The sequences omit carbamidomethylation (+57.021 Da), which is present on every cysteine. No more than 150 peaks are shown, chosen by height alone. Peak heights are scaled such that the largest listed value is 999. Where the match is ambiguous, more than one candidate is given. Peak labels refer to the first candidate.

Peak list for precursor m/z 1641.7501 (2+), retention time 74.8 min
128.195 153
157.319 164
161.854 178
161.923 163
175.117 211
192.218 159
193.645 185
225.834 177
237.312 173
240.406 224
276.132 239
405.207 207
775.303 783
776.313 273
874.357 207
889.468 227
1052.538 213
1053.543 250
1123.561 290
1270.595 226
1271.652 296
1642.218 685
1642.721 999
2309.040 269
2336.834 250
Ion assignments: 175.117 y1 +R, 405.207 y3 +TE, 889.468 y8, 1052.538 y9 +Y, 1123.561 y10 +A, 775.303 b7, 874.357 b8 +V, 776.313 b7 iso1, 1053.543 y9 iso1
Peptide: [Acetyl]-ANSGCKDVTGPDEESFLYFAYGSNLLTER, 90%
PTMs: acetylation on the N-terminus | Chemical formula: C143H212N36O51S | Theoretical neutral mass: 3281.4823 Da | Precursor mass error: +1.0 ppm | Matched intensity: 37% | Cleavages seen: 7 of 28 | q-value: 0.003 | Protein: Gamma-glutamylcyclotransferase (GGCT, O75223) | Organism: Homo sapiens | Observed mass: 3281.486 Da

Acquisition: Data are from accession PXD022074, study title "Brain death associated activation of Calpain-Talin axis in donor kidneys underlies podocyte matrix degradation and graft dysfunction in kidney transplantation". The sample originates from Homo sapiens. The study asks whether proteolytic degradation of podocyte cytoskeletal proteins in kidneys donated after brain death relates to post-transplant graft dysfunction. Pooled donor kidney biopsies from suboptimal and good outcome groups were separated by SDS-PAGE, and gel lanes were cut into slices for protein topography and migration analysis (PROTOMAP). Each pool was run in two aliquot lanes. The enzyme used for digestion was trypsin. Run on Q Exactive HF.